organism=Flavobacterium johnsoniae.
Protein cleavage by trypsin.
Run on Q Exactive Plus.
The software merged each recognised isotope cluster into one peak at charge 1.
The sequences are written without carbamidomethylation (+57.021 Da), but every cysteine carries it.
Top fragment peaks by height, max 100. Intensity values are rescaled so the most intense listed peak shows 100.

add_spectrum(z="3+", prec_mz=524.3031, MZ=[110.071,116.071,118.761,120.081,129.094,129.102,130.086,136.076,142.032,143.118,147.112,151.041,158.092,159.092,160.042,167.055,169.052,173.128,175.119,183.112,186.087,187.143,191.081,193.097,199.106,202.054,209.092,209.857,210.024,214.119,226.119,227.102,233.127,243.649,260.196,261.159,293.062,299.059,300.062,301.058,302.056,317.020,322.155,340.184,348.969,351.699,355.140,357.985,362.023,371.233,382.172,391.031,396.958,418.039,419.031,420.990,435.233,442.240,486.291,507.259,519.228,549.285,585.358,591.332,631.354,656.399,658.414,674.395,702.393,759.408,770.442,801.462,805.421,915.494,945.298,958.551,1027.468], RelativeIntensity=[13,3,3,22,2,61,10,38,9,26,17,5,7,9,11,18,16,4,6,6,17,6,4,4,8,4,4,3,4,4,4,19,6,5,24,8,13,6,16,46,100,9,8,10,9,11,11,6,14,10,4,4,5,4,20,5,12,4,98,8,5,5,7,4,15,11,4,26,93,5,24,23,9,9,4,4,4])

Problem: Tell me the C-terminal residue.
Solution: That is lysine (K).

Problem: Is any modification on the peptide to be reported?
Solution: The answer is no.

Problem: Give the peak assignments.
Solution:
* 147.112 = y1 +K
* 260.196 = y2 +L
* 486.291 = y4 +PE
* 243.649 = y4(2+)
* 585.358 = y5 +V
* 656.399 = y6 +A
* 770.442 = y7 +N
* 631.354 = b5
* 702.393 = b6 +A
* 351.699 = b6(2+)
* 801.462 = b7 +V
* 915.494 = b8 +N
* 129.102 = y1-H2O
* 130.086 = y1-NH3
* 187.143 = a2
* 674.395 = a6
* 340.184 = int(PEL)
* 136.076 = Y immonium

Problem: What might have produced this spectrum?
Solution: ITRPYAVNAVPELK - 99%

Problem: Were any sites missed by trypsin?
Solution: None.